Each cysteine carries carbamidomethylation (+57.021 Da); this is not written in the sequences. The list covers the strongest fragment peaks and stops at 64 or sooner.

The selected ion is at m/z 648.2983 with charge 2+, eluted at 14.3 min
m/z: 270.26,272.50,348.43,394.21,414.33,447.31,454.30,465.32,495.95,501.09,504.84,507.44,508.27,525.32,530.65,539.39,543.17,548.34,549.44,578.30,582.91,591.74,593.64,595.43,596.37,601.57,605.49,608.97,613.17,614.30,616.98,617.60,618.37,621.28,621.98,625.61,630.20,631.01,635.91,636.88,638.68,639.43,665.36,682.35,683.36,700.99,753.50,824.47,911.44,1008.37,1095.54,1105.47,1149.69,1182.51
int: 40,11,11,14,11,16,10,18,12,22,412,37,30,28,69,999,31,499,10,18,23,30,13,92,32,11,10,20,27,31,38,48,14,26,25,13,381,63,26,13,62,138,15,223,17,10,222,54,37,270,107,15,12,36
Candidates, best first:
1) ISSPSAASSCNSK, secure
Modified residues: only the fixed ones | Theoretical neutral mass: 1294.5823 Da | Error: -0.2 ppm | Residues whose order the peaks leave open: S9-K13
Explained peaks:
539.39 → y11-18^2+
548.34 → y11^2+
504.84 → y10^2+
1008.37 → y10
682.35 → y6
753.50 → y7
639.43 → precursor-18^2+
1095.54 → y11
595.43 → y5
824.47 → y8
270.26 → b3-18
911.44 → y9
1182.51 → y12
543.17 → b6
614.30 → b7
591.74 → y12^2+
525.32 → b6-18
582.91 → y12-18^2+

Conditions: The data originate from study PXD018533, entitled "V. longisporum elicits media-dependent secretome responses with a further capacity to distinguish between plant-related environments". The sample derives from Verticillium longisporum. The sample: strain: Vl43; material: culture supernatant (exoproteome); medium: simulated xylem medium; time: 4 days in test medium after 4 days pre-culture. Enzyme: trypsin. Fragment spectra were generated by CID and measured on LTQ Orbitrap Velos. Fragment masses are of low resolution, good to about 0.5 m/z.